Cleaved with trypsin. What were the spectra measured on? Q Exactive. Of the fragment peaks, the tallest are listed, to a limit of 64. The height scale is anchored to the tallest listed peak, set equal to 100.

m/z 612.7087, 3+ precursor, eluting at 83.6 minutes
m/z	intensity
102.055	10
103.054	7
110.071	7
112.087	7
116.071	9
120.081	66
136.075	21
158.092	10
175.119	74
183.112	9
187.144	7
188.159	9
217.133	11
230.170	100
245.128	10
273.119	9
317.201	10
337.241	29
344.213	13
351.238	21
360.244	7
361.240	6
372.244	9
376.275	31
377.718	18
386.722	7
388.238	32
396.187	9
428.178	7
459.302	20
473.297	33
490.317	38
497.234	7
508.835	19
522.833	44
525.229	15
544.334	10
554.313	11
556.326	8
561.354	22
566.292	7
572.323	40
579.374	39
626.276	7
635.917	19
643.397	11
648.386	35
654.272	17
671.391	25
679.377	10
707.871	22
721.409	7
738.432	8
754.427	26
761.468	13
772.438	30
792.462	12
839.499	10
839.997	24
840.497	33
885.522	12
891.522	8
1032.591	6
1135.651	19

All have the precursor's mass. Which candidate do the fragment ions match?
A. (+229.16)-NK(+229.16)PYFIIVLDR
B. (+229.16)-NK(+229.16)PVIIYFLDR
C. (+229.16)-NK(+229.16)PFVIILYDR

Option C. Matching b and y ions: 4 for A, 4 for B and 12 for C.

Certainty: 0.99
What each peak is: 175.119: y1, 566.292: y4, 679.377: y5, 792.462: y6, 891.522: y7, 1135.651: y9, 344.213: b1, 351.238: b2++, 473.297: b4++, 522.833: b5++, 579.374: b6++, 635.917: b7++, 158.092: y1-NH3, 273.119: y2-NH3, 112.087: immonium R-NH3, 120.081: immonium F, 136.075: immonium Y, 230.170: cleaved tag